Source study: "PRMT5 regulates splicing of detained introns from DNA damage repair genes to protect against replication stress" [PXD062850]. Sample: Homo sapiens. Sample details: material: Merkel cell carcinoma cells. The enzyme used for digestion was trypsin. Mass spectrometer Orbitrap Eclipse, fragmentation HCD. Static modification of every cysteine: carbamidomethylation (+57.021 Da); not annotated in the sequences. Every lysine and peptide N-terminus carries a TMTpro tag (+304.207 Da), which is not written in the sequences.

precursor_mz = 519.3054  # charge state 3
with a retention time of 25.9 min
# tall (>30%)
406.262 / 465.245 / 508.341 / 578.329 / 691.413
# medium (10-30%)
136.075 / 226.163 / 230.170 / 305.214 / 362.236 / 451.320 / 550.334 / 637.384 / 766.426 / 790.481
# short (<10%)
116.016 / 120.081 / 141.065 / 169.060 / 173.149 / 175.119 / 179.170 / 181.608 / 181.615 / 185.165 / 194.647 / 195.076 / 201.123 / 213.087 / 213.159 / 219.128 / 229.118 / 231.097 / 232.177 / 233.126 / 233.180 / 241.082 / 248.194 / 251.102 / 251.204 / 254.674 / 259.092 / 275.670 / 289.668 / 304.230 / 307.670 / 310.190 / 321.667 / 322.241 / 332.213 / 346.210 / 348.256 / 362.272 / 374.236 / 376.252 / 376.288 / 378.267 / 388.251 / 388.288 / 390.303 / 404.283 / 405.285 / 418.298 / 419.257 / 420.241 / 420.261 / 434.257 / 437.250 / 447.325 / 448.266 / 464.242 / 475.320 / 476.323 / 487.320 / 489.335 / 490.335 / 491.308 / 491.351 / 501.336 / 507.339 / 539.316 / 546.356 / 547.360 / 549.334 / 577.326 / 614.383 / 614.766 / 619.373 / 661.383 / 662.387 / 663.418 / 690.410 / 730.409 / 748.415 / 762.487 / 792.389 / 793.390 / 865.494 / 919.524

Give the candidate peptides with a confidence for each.
- CIIVEEGK | 99%

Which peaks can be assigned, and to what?
185.165,int IV-CO
201.123,int VE-CO
213.159,int IV
226.163,y1++
229.118,int VE
231.097,int EE-CO
241.082,int EE-H2O
254.674,y2++
259.092,int EE
305.214,whole tag
310.190,y3-H2O++
437.250,a1
451.320,y1
465.245,b1
508.341,y2
550.334,a2
578.329,b2
619.373,y3-H2O
637.384,y3
663.418,a3
691.413,b3
748.415,y4-H2O
762.487,a4
766.426,y4
790.481,b4
865.494,y5
919.524,b5